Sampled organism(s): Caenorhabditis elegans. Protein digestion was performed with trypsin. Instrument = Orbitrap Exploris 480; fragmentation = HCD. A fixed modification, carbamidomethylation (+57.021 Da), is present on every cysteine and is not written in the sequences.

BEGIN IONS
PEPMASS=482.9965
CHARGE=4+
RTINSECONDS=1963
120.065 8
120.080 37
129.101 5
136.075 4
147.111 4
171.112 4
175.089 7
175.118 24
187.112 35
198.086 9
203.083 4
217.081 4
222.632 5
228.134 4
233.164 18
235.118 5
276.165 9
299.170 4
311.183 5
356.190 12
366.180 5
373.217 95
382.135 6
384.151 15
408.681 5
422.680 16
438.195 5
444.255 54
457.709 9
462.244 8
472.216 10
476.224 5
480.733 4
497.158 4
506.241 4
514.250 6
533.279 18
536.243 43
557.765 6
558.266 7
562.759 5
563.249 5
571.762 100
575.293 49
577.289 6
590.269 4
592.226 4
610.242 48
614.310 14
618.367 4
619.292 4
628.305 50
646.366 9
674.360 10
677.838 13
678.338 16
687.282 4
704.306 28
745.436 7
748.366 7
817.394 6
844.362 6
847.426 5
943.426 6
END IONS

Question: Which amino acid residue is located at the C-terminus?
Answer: R, that is, arginine.

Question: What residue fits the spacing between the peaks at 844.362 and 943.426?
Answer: The difference is 99.064, which corresponds to valine (V), residue mass 99.068.

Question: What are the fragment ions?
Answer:
y1 +R 175.118
y2 +T 276.165
y3 +P 373.217
y3^2+ 187.112
y4 +A 444.255
y4^2+ 222.632
y5 +M 575.293
y6 +V 674.360
b3 +IDH 366.180
b5 +ED 610.242
b7 +PH 844.362
b7^2+ 422.680
b8 +V 943.426
b8^2+ 472.216
b9^2+ +Q 536.243
b10^2+ +A 571.762
b11^2+ +L 628.305
b12^2+ +V 677.838
y3-NH3 356.190
y5-NH3 558.266
b5-H2O 592.226
b10-H2O^2+ 562.759
b10-NH3^2+ 563.249
b11-H2O^2+ 619.292
int(MA-CO) 175.089
int(MA) 203.083
int(VQ) 228.134
int(PH) 235.118
int(VQA) 299.170
int(DHE) 382.135
int(PHVQ) 462.244
int(DHED) 497.158
int(PHVQA) 533.279
int(PHVQAL) 646.366
b12^2+ iso1 678.338

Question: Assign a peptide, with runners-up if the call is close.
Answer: IDHEDPHVQALVMAPTR
Confidence in the match: firm, 99%

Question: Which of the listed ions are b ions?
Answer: b3, b5, b7, b8, b9, b10, b11 and b12.

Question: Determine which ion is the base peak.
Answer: That peak, m/z 571.762, is b10^2+: the first 10 residues (IDHEDPHVQA), charge 2+.

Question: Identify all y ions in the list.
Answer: y1, y2, y3, y4, y5 and y6.